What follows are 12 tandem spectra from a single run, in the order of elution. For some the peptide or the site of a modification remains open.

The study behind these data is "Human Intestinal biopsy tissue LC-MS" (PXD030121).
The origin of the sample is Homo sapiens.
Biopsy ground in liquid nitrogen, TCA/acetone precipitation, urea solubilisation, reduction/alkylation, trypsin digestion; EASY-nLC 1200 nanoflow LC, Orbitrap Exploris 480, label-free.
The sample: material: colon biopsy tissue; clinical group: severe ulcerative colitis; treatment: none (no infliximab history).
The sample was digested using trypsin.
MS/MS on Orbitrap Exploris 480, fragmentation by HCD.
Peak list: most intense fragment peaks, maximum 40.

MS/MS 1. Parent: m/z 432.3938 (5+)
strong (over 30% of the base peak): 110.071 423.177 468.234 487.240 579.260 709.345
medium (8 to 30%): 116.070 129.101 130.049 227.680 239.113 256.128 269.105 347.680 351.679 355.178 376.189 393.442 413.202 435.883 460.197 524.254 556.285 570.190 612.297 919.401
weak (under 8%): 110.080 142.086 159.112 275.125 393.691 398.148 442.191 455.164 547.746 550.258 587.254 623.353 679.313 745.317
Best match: MHEGDEGPGHHHKPGLGEGT[Dehydrated]P (weak, 60%) / MHEGDEGPGHHHKPGLGE[Dehydrated]GTP (very weak, 25%) / anything else (very weak, 15%)
These differ only in where the modification sits.
Annotation, assuming the first: 116.07 -> y1; 256.13 -> y3; 442.19 -> y5; 612.30 -> y7; 709.35 -> y8; 556.29 -> y11²⁺; 435.88 -> y13³⁺; 468.23 -> y14³⁺; 487.24 -> y15³⁺; 269.11 -> b2; 398.15 -> b3; 455.16 -> b4; 570.19 -> b5; 275.13 -> internal-HH; 110.07 -> Imm-H

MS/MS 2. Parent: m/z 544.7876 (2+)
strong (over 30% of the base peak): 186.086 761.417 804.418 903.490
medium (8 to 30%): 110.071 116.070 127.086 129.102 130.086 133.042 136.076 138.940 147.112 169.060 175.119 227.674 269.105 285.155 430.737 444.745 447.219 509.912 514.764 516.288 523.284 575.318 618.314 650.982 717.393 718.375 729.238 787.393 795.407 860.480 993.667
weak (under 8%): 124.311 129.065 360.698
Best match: GQVSVK[Carbamyl]GQDK (strong, 90%)
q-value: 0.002 | Protein: Elafin (PI3, P19957)
Annotation: 147.11 -> y1; 447.22 -> y4; 618.31 -> y5; 717.39 -> y6; 804.42 -> y7; 903.49 -> y8; 186.09 -> b2; 285.16 -> b3; 129.10 -> y1-H2O; 130.09 -> y1-NH3; 787.39 -> y7-NH3; 169.06 -> b2-NH3

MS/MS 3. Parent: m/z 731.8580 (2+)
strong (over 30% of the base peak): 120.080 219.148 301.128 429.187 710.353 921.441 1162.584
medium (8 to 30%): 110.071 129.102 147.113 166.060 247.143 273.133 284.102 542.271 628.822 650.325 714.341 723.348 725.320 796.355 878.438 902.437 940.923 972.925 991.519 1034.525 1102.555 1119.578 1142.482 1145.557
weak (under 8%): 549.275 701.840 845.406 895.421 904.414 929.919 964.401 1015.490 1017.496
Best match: YHQIGSGK[Carbamyl]C[Carbamidomethyl]EIK (moderate, 80%) / anything else (very weak, 20%)
Annotation: 147.11 -> y1; 921.44 -> y8; 1034.53 -> y9; 1162.58 -> y10; 650.33 -> y11²⁺; 301.13 -> b2; 429.19 -> b3; 542.27 -> b4; 129.10 -> y1-H2O; 904.41 -> y8-NH3; 1017.50 -> y9-NH3; 1145.56 -> y10-NH3; 273.13 -> a2; 723.35 -> p-NH3²⁺; 110.07 -> Imm-H

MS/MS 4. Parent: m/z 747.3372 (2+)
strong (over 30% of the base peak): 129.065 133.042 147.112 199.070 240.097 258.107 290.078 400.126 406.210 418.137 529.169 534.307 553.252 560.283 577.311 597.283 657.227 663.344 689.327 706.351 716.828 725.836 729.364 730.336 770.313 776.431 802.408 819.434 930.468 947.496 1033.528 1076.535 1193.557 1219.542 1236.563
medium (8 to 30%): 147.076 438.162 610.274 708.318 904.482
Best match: EQC[Carbamidomethyl]EQLEK[Carbamyl]C[Carbamidomethyl]VK (strong, 90%)
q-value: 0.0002
Annotation: 147.11 -> y1; 406.21 -> y3; 577.31 -> y4; 706.35 -> y5; 819.43 -> y6; 947.50 -> y7; 1076.54 -> y8; 1236.56 -> y9; 258.11 -> b2; 418.14 -> b3; 560.28 -> y4-NH3; 689.33 -> y5-NH3; 802.41 -> y6-NH3; 930.47 -> y7-NH3; 1219.54 -> y9-NH3; 610.27 -> y9-NH3²⁺; 240.10 -> b2-H2O; 400.13 -> b3-H2O; 529.17 -> b4-H2O; 657.23 -> b5-H2O; 770.31 -> b6-H2O; 290.08 -> internal-C[Carbamidomethyl]E; 133.04 -> Imm-C(cam)

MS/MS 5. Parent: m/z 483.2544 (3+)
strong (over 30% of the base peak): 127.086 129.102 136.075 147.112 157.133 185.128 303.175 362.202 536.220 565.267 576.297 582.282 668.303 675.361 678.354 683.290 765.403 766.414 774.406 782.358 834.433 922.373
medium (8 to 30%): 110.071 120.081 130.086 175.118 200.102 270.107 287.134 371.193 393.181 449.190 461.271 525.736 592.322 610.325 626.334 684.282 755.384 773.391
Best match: K[Carbamyl]HTLSYVDVGTGK (strong, 85%) / anything else (very weak, 15%)
Protein: Succinate dehydrogenase [ubiquinone] flavoprotein subunit, mitochondrial (SDHA, P31040)
Annotation: 147.11 -> y1; 362.20 -> y4; 461.27 -> y5; 576.30 -> y6; 675.36 -> y7; 610.33 -> b5; 773.39 -> b6; 129.10 -> y1-H2O; 130.09 -> y1-NH3; 592.32 -> b5-H2O; 755.38 -> b6-H2O; 371.19 -> internal-VDVG; 110.07 -> Imm-H; 136.08 -> Imm-Y

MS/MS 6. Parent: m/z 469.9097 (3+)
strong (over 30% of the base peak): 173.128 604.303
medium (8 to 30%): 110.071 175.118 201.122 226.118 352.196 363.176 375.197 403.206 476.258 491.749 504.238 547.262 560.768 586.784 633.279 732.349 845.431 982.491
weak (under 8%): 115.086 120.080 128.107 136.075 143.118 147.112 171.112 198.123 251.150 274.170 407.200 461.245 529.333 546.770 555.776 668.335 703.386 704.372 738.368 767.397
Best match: SIPQHLVEEAER (very strong, 99%)
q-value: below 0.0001 | Protein: Suppressor of tumorigenicity 14 protein (ST14, Q9Y5Y6)
Annotation: 175.12 -> y1; 375.20 -> y3; 504.24 -> y4; 633.28 -> y5; 732.35 -> y6; 845.43 -> y7; 982.49 -> y8; 491.75 -> y8²⁺; 555.78 -> y9²⁺; 604.30 -> y10²⁺; 403.21 -> y10³⁺; 201.12 -> b2; 546.77 -> y9-H2O²⁺; 547.26 -> y9-NH3²⁺; 173.13 -> a2; 198.12 -> internal-PQ-CO; 226.12 -> internal-PQ; 251.15 -> internal-HL; 363.18 -> internal-PQH; 476.26 -> internal-IPQH; 704.37 -> internal-PQHLVE; 110.07 -> Imm-H

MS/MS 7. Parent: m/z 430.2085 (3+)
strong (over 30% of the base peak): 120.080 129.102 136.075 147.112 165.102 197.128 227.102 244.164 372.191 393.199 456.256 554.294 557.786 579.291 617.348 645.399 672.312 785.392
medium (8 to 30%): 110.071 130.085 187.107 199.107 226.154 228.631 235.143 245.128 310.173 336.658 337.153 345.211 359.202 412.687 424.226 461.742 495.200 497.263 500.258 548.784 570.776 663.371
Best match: MPEMHFK[Carbamyl]TPK (strong, 85%) / anything else (very weak, 15%)
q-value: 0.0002 | Protein: Neuroblast differentiation-associated protein AHNAK (AHNAK, Q09666)
Annotation: 147.11 -> y1; 244.16 -> y2; 345.21 -> y3; 663.37 -> y5; 579.29 -> y9²⁺; 129.10 -> y1-H2O; 130.09 -> y1-NH3; 226.15 -> y2-H2O; 570.78 -> y9-NH3²⁺; 495.20 -> internal-PEMH; 110.07 -> Imm-H; 120.08 -> Imm-F

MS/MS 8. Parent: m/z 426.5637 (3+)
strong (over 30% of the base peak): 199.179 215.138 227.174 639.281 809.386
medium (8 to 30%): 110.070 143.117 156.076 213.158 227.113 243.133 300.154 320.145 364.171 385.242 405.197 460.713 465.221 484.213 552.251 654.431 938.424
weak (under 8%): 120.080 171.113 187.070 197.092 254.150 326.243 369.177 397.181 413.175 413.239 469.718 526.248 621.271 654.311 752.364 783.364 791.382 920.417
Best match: LLLEGISSTHAH (very strong, 99%)
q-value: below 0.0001 | Protein: Endophilin-B1 (SH3GLB1, Q9Y371)
Annotation: 156.08 -> y1; 227.11 -> y2; 364.17 -> y3; 465.22 -> y4; 552.25 -> y5; 639.28 -> y6; 320.15 -> y6²⁺; 752.36 -> y7; 809.39 -> y8; 405.20 -> y8²⁺; 938.42 -> y9; 469.72 -> y9²⁺; 227.17 -> b2; 621.27 -> y6-H2O; 791.38 -> y8-H2O; 920.42 -> y9-H2O; 460.71 -> y9-H2O²⁺; 199.18 -> a2; 143.12 -> internal-GI-CO; 171.11 -> internal-GI; 187.07 -> internal-EG; 215.14 -> internal-LE-CO; 243.13 -> internal-LE; 300.15 -> internal-LEG; 397.18 -> internal-STHA; 413.18 -> internal-SSTH; 413.24 -> internal-LLEG; 110.07 -> Imm-H

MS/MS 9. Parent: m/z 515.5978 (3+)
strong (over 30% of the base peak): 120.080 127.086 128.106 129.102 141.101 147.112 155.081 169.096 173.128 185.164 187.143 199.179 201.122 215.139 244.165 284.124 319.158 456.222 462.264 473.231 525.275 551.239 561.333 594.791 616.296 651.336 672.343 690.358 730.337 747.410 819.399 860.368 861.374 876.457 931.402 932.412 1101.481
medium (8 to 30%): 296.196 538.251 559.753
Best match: VTILC[Carbamidomethyl]DK[Carbamyl]FSGHPK (strong, 85%) / anything else (very weak, 15%)
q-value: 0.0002
Annotation: 147.11 -> y1; 244.17 -> y2; 525.28 -> y5; 672.34 -> y6; 559.75 -> y9²⁺; 616.30 -> y10²⁺; 201.12 -> b2; 129.10 -> y1-H2O; 1101.48 -> y9-NH3; 551.24 -> y9-NH3²⁺; 296.20 -> b3-H2O; 173.13 -> a2; 120.08 -> Imm-F

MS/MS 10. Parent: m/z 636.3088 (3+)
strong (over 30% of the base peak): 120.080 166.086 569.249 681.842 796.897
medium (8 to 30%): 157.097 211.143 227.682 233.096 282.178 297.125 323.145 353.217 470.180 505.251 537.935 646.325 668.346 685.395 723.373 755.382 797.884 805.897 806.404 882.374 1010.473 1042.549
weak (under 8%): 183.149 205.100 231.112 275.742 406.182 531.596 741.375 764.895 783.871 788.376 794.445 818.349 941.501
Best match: GAGHM[Oxidation]VPTDKPLAAFTMF (very strong, 99%)
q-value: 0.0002 | Protein: Lysosomal protective protein (CTSA, P10619)
Annotation: 166.09 -> y1; 297.13 -> y2; 323.15 -> b4; 470.18 -> b5; 569.25 -> b6; 882.37 -> b9; 1010.47 -> b10; 646.33 -> b13²⁺; 681.84 -> b14²⁺; 755.38 -> b15²⁺; 805.90 -> b16²⁺; 406.18 -> b5-CH4SO; 505.25 -> b6-CH4SO; 796.90 -> b16-H2O²⁺; 183.15 -> internal-PL-CO; 205.10 -> internal-TM-CO; 211.14 -> internal-PL; 233.10 -> internal-TM; 282.18 -> internal-PLA; 353.22 -> internal-PLAA; 120.08 -> Imm-F; 806.40 -> b16²⁺ 13C

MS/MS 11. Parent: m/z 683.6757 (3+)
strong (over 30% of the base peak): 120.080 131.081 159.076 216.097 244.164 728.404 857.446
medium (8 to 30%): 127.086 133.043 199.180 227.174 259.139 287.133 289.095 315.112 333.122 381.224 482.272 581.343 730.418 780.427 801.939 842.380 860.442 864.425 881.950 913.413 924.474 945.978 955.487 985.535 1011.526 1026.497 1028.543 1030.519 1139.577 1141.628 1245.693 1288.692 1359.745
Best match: SAGAC[Carbamidomethyl]TAAAFLK[Carbamyl]EFVTHPK (strong, 90%)
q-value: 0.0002 | Protein: Cytosol aminopeptidase (LAP3, P28838)
Annotation: 244.16 -> y2; 381.22 -> y3; 482.27 -> y4; 581.34 -> y5; 728.40 -> y6; 857.45 -> y7; 1028.54 -> y8; 1141.63 -> y9; 1288.69 -> y10; 1359.75 -> y11; 801.94 -> y14²⁺; 881.95 -> y15²⁺; 945.98 -> y17²⁺; 159.08 -> b2; 216.10 -> b3; 287.13 -> b4; 1011.53 -> y8-NH3; 131.08 -> a2; 259.14 -> a4; 289.10 -> internal-GAC[Carbamidomethyl]; 315.11 -> internal-AC[Carbamidomethyl]T-H2O; 333.12 -> internal-AC[Carbamidomethyl]T; 120.08 -> Imm-F; 133.04 -> Imm-C(cam)

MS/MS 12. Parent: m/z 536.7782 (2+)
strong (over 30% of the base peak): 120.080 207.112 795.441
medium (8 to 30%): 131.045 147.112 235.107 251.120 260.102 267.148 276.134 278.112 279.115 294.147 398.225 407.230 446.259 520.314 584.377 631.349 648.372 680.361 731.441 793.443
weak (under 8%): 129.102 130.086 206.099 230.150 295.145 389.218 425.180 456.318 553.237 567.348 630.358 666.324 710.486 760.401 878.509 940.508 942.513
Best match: [Carbamyl]-SFFQLLM[Oxidation]K (strong, 90%)
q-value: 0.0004 | Protein: Normal mucosa of esophagus-specific gene 1 protein (NMES1, Q9C002)
Annotation: 147.11 -> y1; 294.15 -> y2; 407.23 -> y3; 520.31 -> y4; 648.37 -> y5; 795.44 -> y6; 398.23 -> y6²⁺; 942.51 -> y7; 131.05 -> b1; 278.11 -> b2; 425.18 -> b3; 553.24 -> b4; 666.32 -> b5; 129.10 -> y1-H2O; 130.09 -> y1-NH3; 230.15 -> y2-CH4SO; 389.22 -> y3-H2O; 456.32 -> y4-CH4SO; 584.38 -> y5-CH4SO; 631.35 -> y5-NH3; 731.44 -> y6-CH4SO; 878.51 -> y7-CH4SO; 260.10 -> b2-H2O; 267.15 -> internal-FF-CO; 276.13 -> internal-FQ; 295.15 -> internal-FF; 120.08 -> Imm-F